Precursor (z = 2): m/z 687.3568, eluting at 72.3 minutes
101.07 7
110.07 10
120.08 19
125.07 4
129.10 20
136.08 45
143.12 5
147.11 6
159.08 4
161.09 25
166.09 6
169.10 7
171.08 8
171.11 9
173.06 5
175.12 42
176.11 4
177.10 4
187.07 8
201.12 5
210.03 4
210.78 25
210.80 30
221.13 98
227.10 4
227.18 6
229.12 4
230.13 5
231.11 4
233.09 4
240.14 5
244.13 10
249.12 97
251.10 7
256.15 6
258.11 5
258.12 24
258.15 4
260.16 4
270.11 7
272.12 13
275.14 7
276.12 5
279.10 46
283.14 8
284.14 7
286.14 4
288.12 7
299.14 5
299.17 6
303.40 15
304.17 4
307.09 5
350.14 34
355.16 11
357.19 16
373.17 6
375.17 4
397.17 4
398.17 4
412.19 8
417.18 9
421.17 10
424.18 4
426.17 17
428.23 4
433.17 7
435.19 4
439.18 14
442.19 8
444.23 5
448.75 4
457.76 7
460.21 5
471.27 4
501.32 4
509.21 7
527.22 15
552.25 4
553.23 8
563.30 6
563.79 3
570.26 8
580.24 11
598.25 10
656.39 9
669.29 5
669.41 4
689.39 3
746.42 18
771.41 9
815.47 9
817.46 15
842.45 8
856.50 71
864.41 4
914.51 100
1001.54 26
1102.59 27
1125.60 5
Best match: DGVTSPAGSTAAALR
How sure: 99%
Elemental formula: C56H96N18O22
Theoretical neutral mass: 1372.6947 Da
Mass error: +3.2 ppm
Share of listed intensity explained: 24%
Bond coverage: 9 of 14
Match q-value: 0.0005
Protein's organism: Drosophila melanogaster
Measured neutral mass: 1372.699 Da
Explained peaks:
ion	m/z
b2	173.06
y1	175.12
GVT-H2O internal	240.14
a3	244.13
GVT internal	258.15
b3	272.12
TSP internal	286.14
b4-H2O	355.16
b4	373.17
b5-H2O	442.19
y10-H2O++	448.75
y10++	457.76
b5	460.21
y5	501.32
y7	689.39
y8	746.42
y9	817.46
y10	914.51
y11	1001.54
y12	1102.59

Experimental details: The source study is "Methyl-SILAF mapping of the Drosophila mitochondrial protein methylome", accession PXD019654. Species of origin: Drosophila melanogaster. Proteolytic enzyme: trypsin. Precursors were fragmented using HCD.